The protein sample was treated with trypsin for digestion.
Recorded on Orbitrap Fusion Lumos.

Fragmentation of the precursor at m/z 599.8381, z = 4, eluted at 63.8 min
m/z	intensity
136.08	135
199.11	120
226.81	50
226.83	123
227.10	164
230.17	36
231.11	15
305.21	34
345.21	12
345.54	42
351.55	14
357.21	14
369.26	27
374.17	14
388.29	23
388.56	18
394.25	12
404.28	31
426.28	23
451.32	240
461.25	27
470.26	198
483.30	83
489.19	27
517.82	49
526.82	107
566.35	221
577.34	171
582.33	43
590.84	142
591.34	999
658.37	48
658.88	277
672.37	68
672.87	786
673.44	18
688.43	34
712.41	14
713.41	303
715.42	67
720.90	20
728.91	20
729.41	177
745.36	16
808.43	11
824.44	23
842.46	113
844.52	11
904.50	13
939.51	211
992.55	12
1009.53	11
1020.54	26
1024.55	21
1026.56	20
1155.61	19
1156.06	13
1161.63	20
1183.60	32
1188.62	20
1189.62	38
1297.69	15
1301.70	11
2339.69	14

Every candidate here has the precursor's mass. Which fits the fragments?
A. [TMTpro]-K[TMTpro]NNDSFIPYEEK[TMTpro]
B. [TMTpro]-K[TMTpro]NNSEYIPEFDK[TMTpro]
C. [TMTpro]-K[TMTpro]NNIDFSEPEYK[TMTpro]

[TMTpro]-K[TMTpro]NNSEYIPEFDK[TMTpro], choice B. The b and y ions that match come to 4 for A, 14 for B and 4 for C.

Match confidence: high, 99%
Fragment annotation:
- 136.08: immonium Y
- 199.11: int(PE-CO)
- 227.10: int(PE)
- 305.21: whole tag
- 357.21: y3++
- 369.26: b1++
- 374.17: int(PEF)
- 426.28: b2++
- 451.32: y1
- 461.25: y5-H2O++
- 470.26: y5++
- 483.30: b3++
- 489.19: int(PEFD)
- 517.82: b4-H2O++
- 526.82: b4++
- 566.35: y2
- 582.33: b5-H2O++
- 591.34: b5++
- 672.87: b6++
- 713.41: y3
- 720.90: b7-NH3++
- 729.41: b7++
- 824.44: y4-H2O
- 842.46: y4
- 939.51: y5